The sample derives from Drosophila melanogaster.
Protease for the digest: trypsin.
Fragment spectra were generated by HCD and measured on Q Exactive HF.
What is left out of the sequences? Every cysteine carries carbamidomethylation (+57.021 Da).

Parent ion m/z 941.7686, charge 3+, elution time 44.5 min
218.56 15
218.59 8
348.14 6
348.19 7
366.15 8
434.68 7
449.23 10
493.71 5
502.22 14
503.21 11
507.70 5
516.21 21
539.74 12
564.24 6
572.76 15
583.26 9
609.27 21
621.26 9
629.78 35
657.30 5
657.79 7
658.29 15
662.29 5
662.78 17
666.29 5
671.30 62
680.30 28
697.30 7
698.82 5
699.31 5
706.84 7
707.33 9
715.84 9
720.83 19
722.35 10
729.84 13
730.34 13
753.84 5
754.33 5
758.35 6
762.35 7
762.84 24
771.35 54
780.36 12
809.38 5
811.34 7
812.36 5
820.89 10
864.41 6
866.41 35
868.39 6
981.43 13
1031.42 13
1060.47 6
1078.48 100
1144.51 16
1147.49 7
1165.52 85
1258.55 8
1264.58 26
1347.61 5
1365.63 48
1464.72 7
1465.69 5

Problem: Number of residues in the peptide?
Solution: 27 residues in total.

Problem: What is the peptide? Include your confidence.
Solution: NNHHGHNGYLNTVTVSPDGSLCTSGGK
Probability: 99%

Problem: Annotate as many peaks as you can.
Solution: 348.14 (b3-H2O), 348.19 (y4), 366.15 (b3), 434.68 (b8²⁺), 449.23 (y5), 503.21 (b4), 507.70 (b9-NH3²⁺), 516.21 (b9²⁺), 539.74 (y11²⁺), 564.24 (b10-NH3²⁺), 572.76 (b10²⁺), 583.26 (y12²⁺), 609.27 (y6), 621.26 (b11-NH3²⁺), 629.78 (b11²⁺), 671.30 (b12-H2O²⁺), 680.30 (b12²⁺), 697.30 (b6), 720.83 (b13-H2O²⁺), 722.35 (y7), 729.84 (b13²⁺), 730.34 (b13²⁺+i), 771.35 (b14-H2O²⁺), 780.36 (b14²⁺), 809.38 (y8), 811.34 (b7), 820.89 (b15-H2O²⁺), 864.41 (b16-H2O²⁺), 866.41 (y9), 981.43 (y10), 1031.42 (b9), 1060.47 (y11-H2O), 1078.48 (y11), 1144.51 (b10), 1165.52 (y12), 1258.55 (b11), 1264.58 (y13), 1347.61 (y14-H2O), 1365.63 (y14)

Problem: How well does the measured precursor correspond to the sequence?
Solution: The calculated m/z is 941.7670, so the error is +1.7 ppm.

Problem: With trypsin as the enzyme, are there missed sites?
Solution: No missed cleavages.

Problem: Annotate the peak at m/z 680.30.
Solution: Identity of m/z 680.30: b12²⁺ - the first 12 residues (NNHHGHNGYLNT), charge 2+.

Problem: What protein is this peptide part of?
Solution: Small ribosomal subunit protein RACK1 (Rack1, O18640), residues 187 to 213.